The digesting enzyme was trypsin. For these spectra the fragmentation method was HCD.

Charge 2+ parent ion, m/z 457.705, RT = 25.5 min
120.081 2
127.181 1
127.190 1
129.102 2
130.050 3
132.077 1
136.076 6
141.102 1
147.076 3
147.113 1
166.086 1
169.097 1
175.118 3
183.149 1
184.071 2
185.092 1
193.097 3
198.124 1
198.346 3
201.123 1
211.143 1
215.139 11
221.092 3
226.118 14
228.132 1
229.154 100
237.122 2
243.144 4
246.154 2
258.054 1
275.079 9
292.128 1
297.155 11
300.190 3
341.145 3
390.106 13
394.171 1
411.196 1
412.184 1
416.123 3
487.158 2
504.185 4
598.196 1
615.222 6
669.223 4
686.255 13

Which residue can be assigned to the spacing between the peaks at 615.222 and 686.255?
A gap of 71.033 fits alanine (A), residue mass 71.037.

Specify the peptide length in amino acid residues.
8 residues in total.

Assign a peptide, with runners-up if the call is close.
NC[Carbamidomethyl]DPQAPL
Match probability: 0.98

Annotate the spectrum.
  229.15 y2
  300.19 y3
  275.08 b2
  390.11 b3
  487.16 b4
  615.22 b5
  686.26 b6
  211.14 y2-H2O
  258.05 b2-NH3
  598.20 b5-NH3
  669.22 b6-NH3
  141.10 int AP-CO
  169.10 int AP
  198.12 int PQ-CO
  226.12 int PQ
  297.16 int PQA
  341.15 int DPQ
  412.18 int DPQA

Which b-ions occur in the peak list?
b2, b3, b4, b5 and b6.

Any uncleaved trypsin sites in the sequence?
No site was missed.